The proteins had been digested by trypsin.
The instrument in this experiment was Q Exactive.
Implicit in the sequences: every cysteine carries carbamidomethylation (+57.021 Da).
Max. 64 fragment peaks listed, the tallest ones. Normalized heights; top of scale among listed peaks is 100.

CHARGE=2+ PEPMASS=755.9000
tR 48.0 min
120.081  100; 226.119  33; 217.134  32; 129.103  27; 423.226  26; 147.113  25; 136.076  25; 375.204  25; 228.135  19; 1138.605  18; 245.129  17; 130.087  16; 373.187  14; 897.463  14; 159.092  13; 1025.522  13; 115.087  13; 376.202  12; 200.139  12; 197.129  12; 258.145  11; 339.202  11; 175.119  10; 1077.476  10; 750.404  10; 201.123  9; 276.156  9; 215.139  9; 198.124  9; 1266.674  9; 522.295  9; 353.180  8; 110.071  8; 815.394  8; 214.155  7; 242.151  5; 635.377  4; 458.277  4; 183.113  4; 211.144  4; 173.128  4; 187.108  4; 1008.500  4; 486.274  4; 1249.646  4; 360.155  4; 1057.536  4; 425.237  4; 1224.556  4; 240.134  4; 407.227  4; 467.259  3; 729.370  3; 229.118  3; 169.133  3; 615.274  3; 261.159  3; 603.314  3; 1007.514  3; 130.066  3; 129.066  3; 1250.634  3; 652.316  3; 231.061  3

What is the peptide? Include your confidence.
FPQIQFDLVFEK, probability 0.99

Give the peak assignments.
{"120.081": "immonium F", "129.103": "y1-18", "130.087": "y1-17", "147.113": "y1", "198.124": "int PQ-28", "201.123": "int DL-28", "214.155": "int QI-28", "217.134": "a2", "226.119": "int PQ", "229.118": "int DL", "242.151": "int QI", "245.129": "b2", "258.145": "y2-18", "276.156": "y2", "339.202": "int PQI", "373.187": "b3", "423.226": "y3", "458.277": "a4", "467.259": "int PQIQ", "486.274": "b4", "522.295": "y4", "635.377": "y5", "750.404": "y6", "897.463": "y7", "1007.514": "y8-18", "1008.500": "y8-17", "1025.522": "y8", "1138.605": "y9", "1249.646": "y10-17", "1266.674": "y10"}

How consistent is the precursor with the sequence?
A theoretical m/z of 755.9007 puts the error at -0.9 ppm.